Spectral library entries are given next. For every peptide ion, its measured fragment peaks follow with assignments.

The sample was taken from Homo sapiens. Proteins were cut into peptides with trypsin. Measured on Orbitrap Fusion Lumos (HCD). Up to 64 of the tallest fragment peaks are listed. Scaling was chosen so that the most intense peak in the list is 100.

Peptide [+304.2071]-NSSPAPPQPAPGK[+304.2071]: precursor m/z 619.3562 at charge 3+
149.504/12.72 | 149.514/20.08 | 149.519/18.66 | 149.524/32.09
149.529/36.26 | 149.534/33.40 | 149.539/86.15 | 149.545/95.52
149.551/43.33 | 149.555/34.45 | 149.561/37.23 | 149.566/20.34
149.571/21.81 | 149.580/12.17 | 178.409/53.77 | 212.139/11.81
230.170/19.16 | 235.111/26.29 | 253.122/22.84 | 303.201/32.09 = y3^2
323.171/30.80 = internal PPQ | 336.159/39.78 | 449.243/13.01 | 451.320/100.00 = y1
465.201/14.19 | 476.279/15.09 | 508.342/15.68 = y2 | 548.328/17.88 = y8^2
564.405/94.53 | 571.846/13.19 | 576.298/19.13 = b3-NH3 | 577.327/31.43
580.788/16.66 | 581.290/32.82 | 589.794/34.49 | 590.295/66.54
593.322/19.93 = b3 | 605.395/61.19 = y3 | 613.356/50.17 = precursor-H2O^3 | 632.338/18.51
632.840/53.36 | 640.376/11.80 | 646.336/17.80 | 646.837/47.72
677.489/44.98 | 686.391/18.26 | 703.379/22.22 | 714.386/35.45
733.417/19.84 = a5 | 761.412/75.21 = b5 | 773.485/30.37 = y5 | 815.434/21.83
838.963/14.49 | 839.460/19.27 | 841.968/17.61 | 847.472/13.62
847.969/47.43 | 848.468/68.28 | 850.474/39.30 | 850.975/54.52
1142.684/12.32 | 1533.790/12.78 | 1535.787/20.25 | 1545.824/13.87
Posterior probability: 0.99

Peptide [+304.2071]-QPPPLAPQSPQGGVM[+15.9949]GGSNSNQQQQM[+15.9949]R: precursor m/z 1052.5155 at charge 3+
175.119/8.29 = y1 | 178.404/7.73 | 178.411/17.25 | 226.118/18.59 = internal PQ
265.667/4.35 | 283.140/4.16 = internal PQG | 295.140/5.33 = internal PQS-H2O | 313.151/16.28 = internal PQS
314.193/9.00 | 322.154/7.04 = y2 | 340.162/4.88 = internal PQGG | 362.719/4.52
377.255/5.75 | 379.234/6.81 = internal PPLA | 386.215/5.65 = y3-CH4SO | 405.249/10.31 = internal PPPL
405.279/7.73 = a1 | 411.235/3.50 | 432.270/4.63 | 433.273/100.00 = b1
439.230/4.65 = internal PQGGV | 448.292/9.44 | 450.213/8.96 = y3 | 476.287/45.78 = internal PPPLA
514.273/6.12 = y4-CH4SO | 530.326/8.45 = b2 | 538.262/3.84 = internal PQSPQ | 578.271/9.08 = y4
642.332/5.15 = y5-CH4SO | 701.398/9.70 | 706.330/7.45 = y5 | 788.430/11.94
834.390/4.37 = y6 | 837.516/16.33 = b5 | 880.558/4.06 = a6 | 884.433/4.08 = y7-CH4SO
908.552/49.78 = b6 | 928.414/3.86 | 936.424/9.02 = y18-CH4SO^2 | 936.925/11.77 = y18-CH4SO^2 isotope
948.433/5.68 = y7 | 968.423/7.90 = y18^2 | 971.462/5.34 = y8-CH4SO | 1013.540/4.03
1035.463/6.95 = y8 | 1085.507/5.86 = y9-CH4SO | 1092.496/4.80 | 1124.995/4.33
1149.505/4.31 = y9 | 1172.538/4.20 = y10-CH4SO | 1220.695/6.71 = b9 | 1229.560/3.70 = y11-CH4SO
1236.538/4.11 = y10 | 1286.582/15.19 = y12-CH4SO | 1293.559/3.52 = y11 | 1350.580/13.05 = y12
1369.618/8.50 | 1433.617/11.11 = y13-CH4SO | 1497.615/5.20 = y13 | 1582.730/4.61
1646.728/5.84 = y16-CH4SO | 1807.838/3.54 | 1871.837/4.54 = y18-CH4SO | 1872.841/6.01 = y18-CH4SO isotope
Posterior probability: 0.99

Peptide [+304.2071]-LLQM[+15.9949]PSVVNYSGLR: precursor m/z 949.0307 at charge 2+
175.119/2.99 = y1 | 178.404/20.76 | 178.411/35.74 | 199.790/1.40
230.170/3.57 | 233.180/1.63 | 305.214/5.13 = intact tag | 390.303/6.30 = a1
415.230/1.64 = y4-NH3 | 418.298/19.91 = b1 | 451.320/1.69 | 503.388/1.82 = a2
531.382/11.22 = b2 | 595.320/2.16 = y5 | 631.445/2.95 = a3 | 659.441/12.10 = b3
692.337/1.36 = y6-NH3 | 709.363/3.13 = y6 | 742.478/5.80 = b4-CH4SO | 806.476/3.99 = b4
808.430/2.31 = y7 | 874.505/3.78 | 881.990/2.18 | 896.013/2.10
908.025/2.96 | 908.520/5.02 | 916.530/1.45 | 917.031/100.00 = precursor-CH4SO^2
929.639/1.44 | 940.517/1.63 = precursor-NH3^2 | 941.518/1.64 | 1002.498/2.09
1048.537/2.43 | 1089.566/5.53 | 1091.583/19.20 = y10 | 1174.620/10.77 = y11-CH4SO
1238.619/2.88 = y11 | 1285.654/3.21 | 1302.678/10.21 = y12-CH4SO | 1366.678/1.41 = y12
1415.762/15.64 = y13-CH4SO | 1479.758/3.49 = y13 | 1528.844/3.60 | 1586.867/1.35
1601.887/1.76 | 1603.888/2.97 | 1654.892/1.99 | 1658.921/1.67
1660.916/2.84 | 1662.890/1.49 | 1670.920/2.37 | 1671.917/11.86
1672.918/18.35 | 1675.928/10.60 | 1676.927/12.98 | 1677.934/20.86
1703.928/1.69 | 1735.922/2.60 | 1736.911/4.14 | 1739.921/2.10
1740.926/2.98 | 1741.932/4.35 | 1821.942/1.57 | 1822.151/2.37
Posterior probability: 0.99

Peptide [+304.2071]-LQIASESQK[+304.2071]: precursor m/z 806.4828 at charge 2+
117.491/1.16 | 159.817/1.03 | 159.822/1.19 | 159.901/1.04
160.268/1.04 | 178.400/4.13 | 178.403/17.14 | 178.410/100.00
192.812/1.11 | 197.383/1.06 | 199.786/1.44 | 217.673/1.18
219.822/1.03 | 230.170/3.55 | 230.202/1.06 | 233.180/2.11
248.077/1.07 | 249.828/1.28 | 291.167/1.22 | 296.029/1.22
305.214/3.99 = intact tag | 329.616/1.11 | 369.121/1.26 | 388.289/1.35
390.303/1.96 = a1 | 418.299/9.02 = b1 | 451.321/4.64 = y1 | 498.859/1.13
546.358/10.25 = b2 | 571.053/1.29 | 579.380/2.95 = y2 | 631.446/1.41 = a3
655.107/1.44 | 659.442/6.35 = b3 | 666.411/4.75 = y3 | 728.871/1.18
730.480/5.68 = b4 | 764.391/1.51 | 774.440/1.94 | 795.454/2.47 = y4
797.480/1.51 = precursor-H2O^2 | 797.966/2.06 = precursor-NH3^2 | 817.511/1.54 = b5 | 837.856/1.24
882.486/6.17 = y5 | 929.402/2.24 | 946.553/3.03 = b6 | 953.524/8.15 = y6
1033.584/1.59 = b7 | 1066.609/2.98 = y7 | 1143.633/1.98 = b8-H2O | 1161.648/1.95 = b8
1177.638/1.70 = y8-NH3 | 1194.666/6.18 = y8 | 1382.788/1.64 | 1386.740/1.41
1436.823/1.64 | 1439.831/1.86 | 1449.830/3.45 | 1450.822/7.92
1451.822/12.93 | 1454.833/7.29 | 1455.833/10.11 | 1456.837/10.62
Posterior probability: 0.99